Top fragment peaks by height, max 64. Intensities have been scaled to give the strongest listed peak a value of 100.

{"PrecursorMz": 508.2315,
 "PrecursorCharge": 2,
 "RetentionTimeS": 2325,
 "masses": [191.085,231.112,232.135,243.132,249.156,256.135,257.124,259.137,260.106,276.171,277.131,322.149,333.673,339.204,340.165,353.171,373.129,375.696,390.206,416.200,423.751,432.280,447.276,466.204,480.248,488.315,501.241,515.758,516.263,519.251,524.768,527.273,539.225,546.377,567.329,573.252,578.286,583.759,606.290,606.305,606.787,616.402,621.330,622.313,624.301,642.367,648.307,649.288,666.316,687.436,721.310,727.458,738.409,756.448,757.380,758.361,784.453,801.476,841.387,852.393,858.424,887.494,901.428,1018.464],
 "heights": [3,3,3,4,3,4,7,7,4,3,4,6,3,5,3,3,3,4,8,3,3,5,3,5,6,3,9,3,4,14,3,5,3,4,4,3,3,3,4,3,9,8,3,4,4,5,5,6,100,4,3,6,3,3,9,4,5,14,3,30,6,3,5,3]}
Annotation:
- 276.171: y2
- 390.206: y3
- 519.251: y4
- 666.316: y5
- 852.393: y6
- 259.137: y2-NH3
- 501.241: y4-H2O
- 648.307: y5-H2O
- 649.288: y5-NH3
- 322.149: a2
Peptide call: YWFENTR
Assignment confidence: 99%
Modifications: none
Calculated monoisotopic mass: 1014.4559 Da
Precursor neutral mass: 1014.448 Da

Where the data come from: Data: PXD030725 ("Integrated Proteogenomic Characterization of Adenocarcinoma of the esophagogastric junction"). The specimen is from Homo sapiens. Recorded for this sample: material: esophagogastric junction tissue. Protein digestion was performed with trypsin. MS instrument: autoflex.